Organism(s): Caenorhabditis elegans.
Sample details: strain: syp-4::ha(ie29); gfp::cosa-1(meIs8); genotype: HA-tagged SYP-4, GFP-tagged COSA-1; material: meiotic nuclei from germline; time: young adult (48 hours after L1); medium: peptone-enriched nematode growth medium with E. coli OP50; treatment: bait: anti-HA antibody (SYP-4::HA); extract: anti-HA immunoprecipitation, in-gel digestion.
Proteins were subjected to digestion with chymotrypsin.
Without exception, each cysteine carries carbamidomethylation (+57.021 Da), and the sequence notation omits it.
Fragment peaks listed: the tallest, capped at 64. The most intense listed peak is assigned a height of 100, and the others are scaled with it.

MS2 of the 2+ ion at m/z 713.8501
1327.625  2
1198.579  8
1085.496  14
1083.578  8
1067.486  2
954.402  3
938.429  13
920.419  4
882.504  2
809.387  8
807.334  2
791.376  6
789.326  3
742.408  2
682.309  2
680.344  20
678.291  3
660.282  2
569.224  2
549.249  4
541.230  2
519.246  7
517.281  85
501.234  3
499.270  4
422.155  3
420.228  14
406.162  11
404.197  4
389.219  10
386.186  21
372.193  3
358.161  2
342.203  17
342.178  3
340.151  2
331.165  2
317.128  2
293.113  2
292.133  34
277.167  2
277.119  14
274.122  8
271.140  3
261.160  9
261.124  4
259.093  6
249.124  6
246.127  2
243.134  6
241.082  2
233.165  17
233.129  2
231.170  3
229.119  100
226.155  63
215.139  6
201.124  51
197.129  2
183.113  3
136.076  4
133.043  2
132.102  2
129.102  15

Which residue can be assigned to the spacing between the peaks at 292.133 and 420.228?
Taking the difference yields 128.095, in agreement with lysine (K), residue mass 128.095.

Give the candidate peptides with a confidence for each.
VELFEEYPKCL (near certain, 99%)

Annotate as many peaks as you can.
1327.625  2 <y10>
1198.579  8 <y9>
1085.496  14 <y8>
1083.578  8 <?>
1067.486  2 <y8-H2O>
954.402  3 <?>
938.429  13 <y7>
920.419  4 <y7-H2O>
882.504  2 <?>
809.387  8 <y6>
807.334  2 <?>
791.376  6 <y6-H2O>
789.326  3 <?>
742.408  2 <?>
682.309  2 <?>
680.344  20 <y5>
678.291  3 <?>
660.282  2 <?>
569.224  2 <FEEY internal>
549.249  4 <YPKC internal>
541.230  2 <?>
519.246  7 <ELFE internal>
517.281  85 <y4>
501.234  3 <?>
499.270  4 <y4-H2O>
422.155  3 <EEY internal>
420.228  14 <y3>
406.162  11 <FEE internal>
404.197  4 <?>
389.219  10 <YPK internal>
386.186  21 <PKC internal>
372.193  3 <?>
358.161  2 <?>
342.203  17 <b3>
342.178  3 <?>
340.151  2 <?>
331.165  2 <?>
317.128  2 <?>
293.113  2 <EY internal>
292.133  34 <y2>
277.167  2 <?>
277.119  14 <FE internal>
274.122  8 <y2-H2O>
271.140  3 <?>
261.160  9 <LF internal>
261.124  4 <YP internal>
259.093  6 <EE internal>
249.124  6 <FE-CO internal>
246.127  2 <?>
243.134  6 <EL internal>
241.082  2 <EE-H2O internal>
233.165  17 <LF-CO internal>
233.129  2 <YP-CO internal>
231.170  3 <?>
229.119  100 <b2>
226.155  63 <PK internal>
215.139  6 <EL-CO internal>
201.124  51 <a2>
197.129  2 <?>
183.113  3 <?>
136.076  4 <imm(Y)>
133.043  2 <imm(C(cam))>
132.102  2 <y1>
129.102  15 <?>

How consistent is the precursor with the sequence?
Using the theoretical m/z of 713.8498, one obtains an error of +0.5 ppm.